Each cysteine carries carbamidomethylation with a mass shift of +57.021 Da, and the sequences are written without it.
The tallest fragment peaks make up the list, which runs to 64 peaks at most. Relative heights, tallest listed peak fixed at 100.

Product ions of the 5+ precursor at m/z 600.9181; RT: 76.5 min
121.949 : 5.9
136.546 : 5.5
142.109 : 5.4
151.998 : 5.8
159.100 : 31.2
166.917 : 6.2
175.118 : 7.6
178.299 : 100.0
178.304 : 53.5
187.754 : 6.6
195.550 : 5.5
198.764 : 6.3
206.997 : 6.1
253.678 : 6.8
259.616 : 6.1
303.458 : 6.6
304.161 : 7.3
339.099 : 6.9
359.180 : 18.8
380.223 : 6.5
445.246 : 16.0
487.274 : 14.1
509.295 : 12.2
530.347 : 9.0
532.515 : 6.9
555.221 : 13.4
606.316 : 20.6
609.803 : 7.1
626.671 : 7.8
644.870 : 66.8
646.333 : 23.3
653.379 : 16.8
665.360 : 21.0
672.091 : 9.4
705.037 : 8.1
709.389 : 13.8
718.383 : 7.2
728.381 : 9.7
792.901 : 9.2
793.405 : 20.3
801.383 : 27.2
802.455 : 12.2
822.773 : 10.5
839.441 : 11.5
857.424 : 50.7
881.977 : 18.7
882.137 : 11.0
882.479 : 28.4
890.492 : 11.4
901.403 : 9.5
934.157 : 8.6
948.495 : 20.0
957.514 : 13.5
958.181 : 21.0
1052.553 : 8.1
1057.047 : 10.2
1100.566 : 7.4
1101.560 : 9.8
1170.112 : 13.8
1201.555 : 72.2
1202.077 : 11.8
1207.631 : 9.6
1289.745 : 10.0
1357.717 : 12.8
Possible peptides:
* DYIQKHPELNISEEGITKSTLTKAER (90%)
Modified residues: none
Formula: C130H214N36O45
Calculated monoisotopic mass: 2999.5564 Da
Error: -0.8 ppm
Matched intensity: 37%
Backbone bonds with an ion: 12 of 25
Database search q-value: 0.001
Source protein: Nucleolar transcription factor 1 (UBTF, P17480)
Taxon: Homo sapiens
Observed mass: 2999.554 Da
Order taken from the database: D1-K5, H6-S12, G15-T17, T20-L21
Fragment annotation: z1 = 159.100; y1 = 175.118; y2 = 304.161; z3 = 359.180; z8++ = 445.246; z4 = 487.274; z9++ = 509.295; z12++ = 644.870; c5 = 665.360; c18+++ = 705.037; z13++ = 709.389; c12++ = 728.381; c13++ = 792.901; z7 = 802.455; c14++ = 857.424; z8+H = 890.492; c25+++ = 948.495; c18++ = 1057.047; c19++ = 1100.566; c21++ = 1207.631; z12+H = 1289.745; c24++ = 1357.717

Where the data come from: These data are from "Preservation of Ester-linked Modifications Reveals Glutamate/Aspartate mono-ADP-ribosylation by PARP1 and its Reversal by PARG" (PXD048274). The sample comes from Homo sapiens. Experimental condition: strain: U2OS; material: cells; genotype: HPF1 knockout; treatment: hydrogen peroxide; dose: 2 mM; time: 10 min; extract: nuclear soluble fraction, mono-ADP-ribose peptide enrichment. Proteins were proteolysed with trypsin. Instrument: Orbitrap Fusion Lumos; fragmentation: ETD.